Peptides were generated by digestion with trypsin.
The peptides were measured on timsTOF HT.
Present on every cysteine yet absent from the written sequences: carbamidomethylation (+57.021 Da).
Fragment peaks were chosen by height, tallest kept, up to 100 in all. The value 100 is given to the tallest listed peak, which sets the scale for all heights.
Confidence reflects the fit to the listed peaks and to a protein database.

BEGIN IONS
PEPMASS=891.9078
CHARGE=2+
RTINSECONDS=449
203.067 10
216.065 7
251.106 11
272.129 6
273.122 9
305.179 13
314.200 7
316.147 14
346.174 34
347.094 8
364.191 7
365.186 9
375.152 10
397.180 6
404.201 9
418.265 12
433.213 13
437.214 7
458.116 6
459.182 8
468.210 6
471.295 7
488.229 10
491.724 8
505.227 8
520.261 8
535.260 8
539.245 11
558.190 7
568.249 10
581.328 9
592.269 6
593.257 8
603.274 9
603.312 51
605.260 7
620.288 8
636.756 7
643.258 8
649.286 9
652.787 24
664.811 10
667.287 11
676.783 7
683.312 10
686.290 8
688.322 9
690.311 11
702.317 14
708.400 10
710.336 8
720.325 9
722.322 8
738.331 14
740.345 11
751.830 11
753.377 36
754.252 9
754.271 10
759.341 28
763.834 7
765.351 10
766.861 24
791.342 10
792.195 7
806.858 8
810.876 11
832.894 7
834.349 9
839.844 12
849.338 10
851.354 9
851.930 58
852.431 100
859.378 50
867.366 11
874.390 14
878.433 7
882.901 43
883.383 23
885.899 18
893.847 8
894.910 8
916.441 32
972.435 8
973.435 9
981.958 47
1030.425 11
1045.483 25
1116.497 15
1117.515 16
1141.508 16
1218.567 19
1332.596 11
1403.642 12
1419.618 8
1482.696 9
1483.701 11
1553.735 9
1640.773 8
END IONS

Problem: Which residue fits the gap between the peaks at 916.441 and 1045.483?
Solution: The step is 129.042; glutamate (E) has residue mass 129.043 and matches it.

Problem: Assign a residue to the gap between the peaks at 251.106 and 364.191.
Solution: Between the peaks lies a gap of 113.085, matching leucine or isoleucine (L/I), for which the residue mass is 113.084.

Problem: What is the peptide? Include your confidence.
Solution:
* YSISDTAEYGDYITGK: 99%

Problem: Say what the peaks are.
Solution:
| m/z | ion |
|---|---|
| 882.901 | p-H2O(2+) |
| 753.377 | y7 |
| 346.174 | b3-H2O |
| 916.441 | y8 |
| 1045.483 | y9 |
| 766.861 | y14(2+) |
| 883.383 | p-NH3(2+) |
| 738.331 | b7 |
| 305.179 | y3 |
| 433.213 | b4-H2O |
| 418.265 | y4 |
| 667.287 | b6 |
| 251.106 | b2 |
| 867.366 | b8 |
| 1030.425 | b9 |
| 1332.596 | y12 |
| 375.152 | int. SDTA |
| 720.325 | b7-H2O |
| 649.286 | b6-H2O |
| 581.328 | y5 |
| 710.336 | a7 |
| 1419.618 | y13 |
| 364.191 | b3 |

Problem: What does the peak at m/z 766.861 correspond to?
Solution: That's y14(2+) at m/z 766.861, in other words the last 14 residues (ISDTAEYGDYITGK), charge 2+.